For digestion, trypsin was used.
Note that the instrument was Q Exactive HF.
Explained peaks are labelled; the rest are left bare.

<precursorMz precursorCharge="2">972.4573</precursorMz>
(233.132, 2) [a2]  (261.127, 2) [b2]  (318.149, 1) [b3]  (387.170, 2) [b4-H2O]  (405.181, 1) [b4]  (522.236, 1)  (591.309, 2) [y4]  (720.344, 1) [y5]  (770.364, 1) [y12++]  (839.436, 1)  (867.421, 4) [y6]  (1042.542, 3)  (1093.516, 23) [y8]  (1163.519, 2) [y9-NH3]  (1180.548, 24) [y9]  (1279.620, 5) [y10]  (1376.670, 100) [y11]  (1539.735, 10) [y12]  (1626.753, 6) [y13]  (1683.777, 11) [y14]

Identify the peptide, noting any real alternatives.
{"M[Oxidation]LGSYPVSPEFEMVWR": 0.99}

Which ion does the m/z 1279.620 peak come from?
m/z 1279.620 is assigned as y10, that is, the last 10 residues (VSPEFEMVWR), charge 1+.